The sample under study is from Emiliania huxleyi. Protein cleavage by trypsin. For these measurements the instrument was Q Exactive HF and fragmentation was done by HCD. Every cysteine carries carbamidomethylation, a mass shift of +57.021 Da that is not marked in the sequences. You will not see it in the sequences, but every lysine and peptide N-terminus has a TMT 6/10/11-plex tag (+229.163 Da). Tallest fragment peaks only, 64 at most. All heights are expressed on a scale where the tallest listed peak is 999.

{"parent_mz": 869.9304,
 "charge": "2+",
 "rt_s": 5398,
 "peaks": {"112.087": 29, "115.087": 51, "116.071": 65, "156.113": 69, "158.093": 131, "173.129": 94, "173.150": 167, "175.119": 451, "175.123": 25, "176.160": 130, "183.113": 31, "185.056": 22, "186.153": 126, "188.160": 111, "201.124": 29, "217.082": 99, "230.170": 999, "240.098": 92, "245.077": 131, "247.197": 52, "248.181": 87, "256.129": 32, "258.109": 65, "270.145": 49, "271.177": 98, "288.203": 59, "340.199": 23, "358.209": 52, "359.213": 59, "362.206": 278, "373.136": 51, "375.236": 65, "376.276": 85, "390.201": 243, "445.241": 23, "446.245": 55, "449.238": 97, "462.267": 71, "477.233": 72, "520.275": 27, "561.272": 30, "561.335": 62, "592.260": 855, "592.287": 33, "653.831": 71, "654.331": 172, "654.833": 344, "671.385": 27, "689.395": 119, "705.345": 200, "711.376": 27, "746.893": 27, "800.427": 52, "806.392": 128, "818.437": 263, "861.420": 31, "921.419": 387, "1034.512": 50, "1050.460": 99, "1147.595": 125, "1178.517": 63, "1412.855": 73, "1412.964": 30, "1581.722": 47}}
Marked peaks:
112.087: Imm-R-NH3
158.093: y_1-NH3
173.129: SL-CO internal
175.119: y_1
183.113: SL-H2O internal
201.124: SL internal
217.082: TD internal
230.170: whole tag
240.098: EQ-H2O internal
245.077: DE internal
258.109: EQ internal
271.177: y_2-NH3
288.203: y_2
358.209: y_3-NH3
362.206: a_1
373.136: DEQ internal
375.236: y_3
390.201: b_1
445.241: y_4-NH3
449.238: a_2
462.267: y_4
477.233: b_2
561.335: y_5
592.260: b_3
671.385: y_6-H2O
689.395: y_6
705.345: b_4
800.427: y_7-H2O
806.392: b_5
818.437: y_7
861.420: parent-NH3++
921.419: b_6
1034.512: y_9
1050.460: b_7
1147.595: y_10
1178.517: b_8
Interpretation: CSDLTDEQVSSLR, 99%
Calculated mass: 1737.8406 Da
Mass error: +3.2 ppm
Cleavages seen: 12 of 12
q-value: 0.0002
Protein match: Small ribosomal subunit protein uS13c (rps13, Q4G349)